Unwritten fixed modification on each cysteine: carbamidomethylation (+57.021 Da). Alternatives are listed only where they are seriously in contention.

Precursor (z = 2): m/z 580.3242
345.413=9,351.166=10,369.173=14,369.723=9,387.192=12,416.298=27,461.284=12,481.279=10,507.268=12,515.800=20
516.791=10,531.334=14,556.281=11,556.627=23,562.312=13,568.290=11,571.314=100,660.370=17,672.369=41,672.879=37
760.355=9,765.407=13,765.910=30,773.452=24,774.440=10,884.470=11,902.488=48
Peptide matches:
1. EKELEDLRK - 0.90
Molecular formula: C49H86N14O18 | Theoretical neutral mass: 1158.6245 Da | Matched intensity: 52% | Backbone bonds with an ion: 7 of 8 | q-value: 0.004 | Species: Myxococcus xanthus
Explained peaks: prec-H2O++ 571.314 | y(7) 902.488 | y(3) 416.298 | y(6) 773.452 | y(8)++ 515.800 | y(5) 660.370 | b(3)-H2O 369.173 | y(4) 531.334 | b(3) 387.192 | b(8)++ 507.268

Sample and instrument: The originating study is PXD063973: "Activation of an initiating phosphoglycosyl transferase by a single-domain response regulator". The sample material stems from Myxococcus xanthus DK 1622. Experimental condition: strain: DK1622 background; material: cells. For digestion, trypsin was used. The instrument in this experiment was Orbitrap Exploris 480; ions were fragmented by HCD.